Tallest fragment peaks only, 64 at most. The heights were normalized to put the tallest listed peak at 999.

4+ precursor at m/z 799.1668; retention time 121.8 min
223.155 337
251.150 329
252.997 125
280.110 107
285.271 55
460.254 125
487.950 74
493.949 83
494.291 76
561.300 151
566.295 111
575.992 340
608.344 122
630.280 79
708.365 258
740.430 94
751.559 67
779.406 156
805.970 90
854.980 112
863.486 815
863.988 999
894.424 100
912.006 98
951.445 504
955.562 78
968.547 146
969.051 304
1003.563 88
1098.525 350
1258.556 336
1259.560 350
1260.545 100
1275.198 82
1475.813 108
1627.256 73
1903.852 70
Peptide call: HISLDIPRLHLTTIDPIC(cam)FGDAFTGVER
Certainty: fairly high, 90%
Mods: carbamidomethylation on C18; Molecular formula: C143H225N39O42S; Matched intensity: 83%; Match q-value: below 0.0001; Order taken from the database: H1-I2, S3-D5, I6-I14, G25-R28
Peak annotations:
- y4, 460.254
- y5, 561.300
- y6, 708.365
- y7, 779.406
- y8, 894.424
- y9, 951.445
- y10, 1098.525
- y11, 1258.556
- b2, 251.150
- b5, 566.295
- b14^2, 805.970
- b15^2, 863.486
- b15^3, 575.992
- b16^2, 912.006
- b16^3, 608.344
- b17^2, 968.547
- b13-H2O^2, 740.430
- b15-NH3^2, 854.980
- a2, 223.155
- b15^2 M+1, 863.988
- b17^2 M+1, 969.051
- y11 M+1, 1259.560

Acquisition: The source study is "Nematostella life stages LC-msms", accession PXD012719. The sample material stems from Nematostella vectensis. enzyme=trypsin. Instrument: Q Exactive; fragmentation: HCD.